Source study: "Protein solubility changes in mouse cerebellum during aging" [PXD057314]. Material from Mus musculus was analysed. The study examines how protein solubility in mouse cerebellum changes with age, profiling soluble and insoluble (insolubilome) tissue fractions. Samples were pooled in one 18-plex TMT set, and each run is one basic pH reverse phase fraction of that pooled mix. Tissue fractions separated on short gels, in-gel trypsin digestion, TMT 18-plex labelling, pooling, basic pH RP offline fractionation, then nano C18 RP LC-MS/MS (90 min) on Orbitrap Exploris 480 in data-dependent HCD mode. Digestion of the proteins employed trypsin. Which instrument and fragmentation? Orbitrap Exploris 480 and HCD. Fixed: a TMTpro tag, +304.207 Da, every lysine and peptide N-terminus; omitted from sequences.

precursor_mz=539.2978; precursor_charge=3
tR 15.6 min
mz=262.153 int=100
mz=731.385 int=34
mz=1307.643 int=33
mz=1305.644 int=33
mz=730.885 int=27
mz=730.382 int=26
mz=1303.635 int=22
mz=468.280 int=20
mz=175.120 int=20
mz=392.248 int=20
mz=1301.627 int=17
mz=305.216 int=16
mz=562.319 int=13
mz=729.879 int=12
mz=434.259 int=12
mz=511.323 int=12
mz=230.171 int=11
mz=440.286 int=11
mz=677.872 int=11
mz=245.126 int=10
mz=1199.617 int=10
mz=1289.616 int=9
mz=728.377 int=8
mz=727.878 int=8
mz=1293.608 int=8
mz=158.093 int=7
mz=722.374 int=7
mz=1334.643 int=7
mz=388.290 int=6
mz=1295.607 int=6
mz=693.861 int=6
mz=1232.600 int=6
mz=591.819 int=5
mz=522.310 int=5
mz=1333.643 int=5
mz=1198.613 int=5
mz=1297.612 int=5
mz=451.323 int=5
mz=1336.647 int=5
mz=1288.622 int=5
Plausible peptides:
#1 EQMKNDSR, high
Molecular formula: C54[13C]14H116N16[15N]4O22S
Calculated monoisotopic mass: 1614.8645 Da
Bonds covered: 4 of 7
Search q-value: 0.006
Precursor neutral mass: 1614.872 Da
Order not shown by the fragments: M3-D6
Peak annotations:
- y1, 175.12
- y2, 262.15
- y7++, 591.82
- b1, 434.26
- b2, 562.32
- b6++, 677.87
- y1-NH3, 158.09
- y2-NH3, 245.13
- tag ion, 305.22